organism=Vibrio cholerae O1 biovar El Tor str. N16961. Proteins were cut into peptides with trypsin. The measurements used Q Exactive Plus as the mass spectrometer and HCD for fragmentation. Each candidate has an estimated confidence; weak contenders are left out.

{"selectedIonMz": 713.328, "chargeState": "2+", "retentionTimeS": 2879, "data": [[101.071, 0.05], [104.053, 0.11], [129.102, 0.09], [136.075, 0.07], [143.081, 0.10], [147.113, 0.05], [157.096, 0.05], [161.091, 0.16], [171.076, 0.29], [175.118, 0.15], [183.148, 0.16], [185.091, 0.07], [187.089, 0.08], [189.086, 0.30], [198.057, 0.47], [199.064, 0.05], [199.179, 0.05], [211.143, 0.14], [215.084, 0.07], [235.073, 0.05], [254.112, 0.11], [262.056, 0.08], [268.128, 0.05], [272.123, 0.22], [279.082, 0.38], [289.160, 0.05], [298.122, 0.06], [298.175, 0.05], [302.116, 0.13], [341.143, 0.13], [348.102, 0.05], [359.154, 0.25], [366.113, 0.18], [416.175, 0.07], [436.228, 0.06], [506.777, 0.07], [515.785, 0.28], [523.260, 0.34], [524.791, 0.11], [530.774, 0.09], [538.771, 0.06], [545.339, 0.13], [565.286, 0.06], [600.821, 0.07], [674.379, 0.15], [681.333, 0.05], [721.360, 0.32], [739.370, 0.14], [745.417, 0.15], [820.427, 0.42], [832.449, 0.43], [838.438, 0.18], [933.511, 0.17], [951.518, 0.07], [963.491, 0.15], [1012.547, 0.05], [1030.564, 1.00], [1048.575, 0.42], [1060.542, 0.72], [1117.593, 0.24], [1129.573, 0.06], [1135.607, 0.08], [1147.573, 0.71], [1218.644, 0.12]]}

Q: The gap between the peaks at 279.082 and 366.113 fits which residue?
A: Gap 87.031: serine (S), residue mass 87.032.

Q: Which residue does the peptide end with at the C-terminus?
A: R = arginine.

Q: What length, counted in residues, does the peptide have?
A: The peptide is 13 residues long.

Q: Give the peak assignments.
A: 175.118 -> y1 +R, 545.339 -> y5, 674.379 -> y6 +E, 745.417 -> y7 +A, 832.449 -> y8 +S, 963.491 -> y9 +M, 1060.542 -> y10 +P, 530.774 -> y10²⁺, 1147.573 -> y11 +S, 279.082 -> b2 +MM(ox), 366.113 -> b3 +S, 565.286 -> y11-H2O²⁺, 215.084 -> b2-CH4SO, 302.116 -> b3-CH4SO, 348.102 -> b3-H2O, 681.333 -> prec-CH4SO²⁺, 254.112 -> internal AEA-H2O, 272.123 -> internal AEA, 359.154 -> internal SAEA, 104.053 -> Imm-M

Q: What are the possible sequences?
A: MM(ox)SPMSAEATVVR [high]; M(ox)MSPMSAEATVVR [very low]
Too few site-determining ions to place the modification firmly.

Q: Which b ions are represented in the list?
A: b2 and b3.

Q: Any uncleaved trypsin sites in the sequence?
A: Zero.

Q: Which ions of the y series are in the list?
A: y1, y5, y6, y7, y8, y9, y10 and y11.